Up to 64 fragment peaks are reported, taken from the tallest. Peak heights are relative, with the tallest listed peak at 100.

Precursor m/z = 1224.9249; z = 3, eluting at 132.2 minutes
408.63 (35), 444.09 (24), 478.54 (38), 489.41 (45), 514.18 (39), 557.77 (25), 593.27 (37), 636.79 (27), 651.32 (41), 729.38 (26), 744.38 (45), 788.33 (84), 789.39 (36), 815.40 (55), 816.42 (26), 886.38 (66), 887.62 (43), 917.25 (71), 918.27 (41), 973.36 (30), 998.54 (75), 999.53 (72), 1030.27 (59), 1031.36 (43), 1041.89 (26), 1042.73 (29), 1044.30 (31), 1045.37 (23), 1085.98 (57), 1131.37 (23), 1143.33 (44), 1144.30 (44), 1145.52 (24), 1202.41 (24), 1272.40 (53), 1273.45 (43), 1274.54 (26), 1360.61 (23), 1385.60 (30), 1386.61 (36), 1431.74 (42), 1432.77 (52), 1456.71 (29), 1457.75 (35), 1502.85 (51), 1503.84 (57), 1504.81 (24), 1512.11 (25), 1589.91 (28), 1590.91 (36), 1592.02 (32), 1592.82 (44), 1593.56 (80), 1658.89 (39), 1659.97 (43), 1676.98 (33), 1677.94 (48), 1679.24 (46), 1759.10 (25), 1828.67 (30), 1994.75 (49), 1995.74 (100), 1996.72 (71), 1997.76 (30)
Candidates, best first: {"[TMT6plex]-STAPSAAASASASAAASSPAGGGAEALELLEHC[Carbamidomethyl]GVC[Carbamidomethyl]R as its M+1 isotope": 0.90}
PTMs: a TMT 6/10/11-plex tag on the N-terminus, carbamidomethylation on C33 and carbamidomethylation on C36; Chemical formula: C147[13C]4H248N45[15N]O56S2; Cleavages seen: 20 of 36; Source protein: Transcription intermediary factor 1-beta (TRIM28, Q13263); Position in protein: 33-69; Protein's organism: Homo sapiens; Neutral mass: 3671.753 Da (M+1 peak); Residues the ladder does not order: T2-A6, A10-S11, S13-A14, P19-E25, C33-R37
Labelled peaks:
ion	m/z
y_10++	636.79
y_5	651.32
b_6	744.38
y_6	788.33
y_6 13C	789.39
b_7	815.40
b_7 13C	816.42
b_8	886.38
y_7	917.25
y_7 13C	918.27
b_9	973.36
y_19++	998.54
y_8	1030.27
y_8 13C	1031.36
y_20++	1041.89
b_10 or b_24++	1044.30
b_11	1131.37
y_9	1143.33
b_12	1202.41
y_10	1272.40
y_10 13C	1273.45
b_14	1360.61
y_11	1385.60
b_15	1431.74
y_12	1456.71
b_16	1502.85
b_16 13C	1503.84
b_17	1589.91
y_36++	1677.94
y_19	1995.74
y_19 13C	1996.72

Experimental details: The sample analysed here came from Homo sapiens. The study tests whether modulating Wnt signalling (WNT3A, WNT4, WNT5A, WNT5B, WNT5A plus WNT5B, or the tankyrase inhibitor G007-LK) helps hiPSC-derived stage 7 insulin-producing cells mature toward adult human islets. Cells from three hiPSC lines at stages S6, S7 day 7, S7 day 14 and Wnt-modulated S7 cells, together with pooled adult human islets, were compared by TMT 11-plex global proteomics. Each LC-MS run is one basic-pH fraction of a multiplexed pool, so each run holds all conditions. Proteolytic enzyme: trypsin. Tandem mass spectra were obtained on Orbitrap Fusion by means of CID fragmentation. Low-resolution MS/MS; allow 0.5 m/z on fragment masses.